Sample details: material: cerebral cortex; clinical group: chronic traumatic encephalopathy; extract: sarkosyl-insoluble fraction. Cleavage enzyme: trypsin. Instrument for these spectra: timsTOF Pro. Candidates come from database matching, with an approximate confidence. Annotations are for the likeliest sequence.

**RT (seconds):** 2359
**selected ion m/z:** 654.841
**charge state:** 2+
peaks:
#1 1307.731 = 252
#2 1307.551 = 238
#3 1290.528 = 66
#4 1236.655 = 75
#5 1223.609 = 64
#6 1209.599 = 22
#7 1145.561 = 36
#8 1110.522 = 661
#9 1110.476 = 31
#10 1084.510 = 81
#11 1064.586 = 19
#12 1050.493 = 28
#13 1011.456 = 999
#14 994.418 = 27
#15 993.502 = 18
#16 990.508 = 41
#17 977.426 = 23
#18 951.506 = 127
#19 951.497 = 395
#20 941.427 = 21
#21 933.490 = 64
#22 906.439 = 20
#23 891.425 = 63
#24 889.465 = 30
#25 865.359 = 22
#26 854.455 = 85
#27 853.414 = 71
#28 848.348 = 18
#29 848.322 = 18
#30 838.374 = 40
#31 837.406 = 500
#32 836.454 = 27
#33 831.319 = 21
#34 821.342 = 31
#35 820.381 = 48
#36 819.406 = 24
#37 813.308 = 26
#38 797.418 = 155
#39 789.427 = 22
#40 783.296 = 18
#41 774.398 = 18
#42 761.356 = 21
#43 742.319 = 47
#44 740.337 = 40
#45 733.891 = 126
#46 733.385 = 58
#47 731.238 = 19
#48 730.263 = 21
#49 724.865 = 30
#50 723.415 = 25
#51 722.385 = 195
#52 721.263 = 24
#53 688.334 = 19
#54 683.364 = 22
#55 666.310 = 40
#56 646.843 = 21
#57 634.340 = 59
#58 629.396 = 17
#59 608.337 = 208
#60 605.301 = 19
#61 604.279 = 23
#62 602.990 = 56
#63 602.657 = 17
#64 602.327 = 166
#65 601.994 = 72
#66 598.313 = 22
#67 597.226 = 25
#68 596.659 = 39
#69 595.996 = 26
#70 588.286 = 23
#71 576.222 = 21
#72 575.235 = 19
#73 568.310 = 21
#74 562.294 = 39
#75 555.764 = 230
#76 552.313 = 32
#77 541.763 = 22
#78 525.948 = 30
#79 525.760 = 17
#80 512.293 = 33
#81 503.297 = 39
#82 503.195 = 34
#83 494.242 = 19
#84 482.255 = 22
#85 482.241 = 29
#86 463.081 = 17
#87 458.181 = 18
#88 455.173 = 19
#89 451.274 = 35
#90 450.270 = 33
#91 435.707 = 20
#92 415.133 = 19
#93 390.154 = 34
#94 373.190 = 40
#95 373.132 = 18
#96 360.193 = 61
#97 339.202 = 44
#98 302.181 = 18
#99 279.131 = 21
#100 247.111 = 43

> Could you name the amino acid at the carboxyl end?
K, that is, lysine.

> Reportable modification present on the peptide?
Yes. To be listed: propionamide on C4.

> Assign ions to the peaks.
y4 450.270 | y6 608.337 | y7 722.385 | y8 837.406 | y9 1011.456 | y10 1110.522 | y10++ 555.764 | y11 1209.599 | y11++ 605.301 | y8-H2O 819.406 | y8-NH3 820.381 | y9-NH3 994.418 | b7-H2O 740.337 | internal VVC(pam) 373.190 | internal VC(pam)DN 503.195

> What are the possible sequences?
1. VVVC(pam)DNGTGFVK	99%

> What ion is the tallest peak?
The peak at m/z 1011.456 belongs to y9, i.e. the last 9 residues (CDNGTGFVK), charge 1+.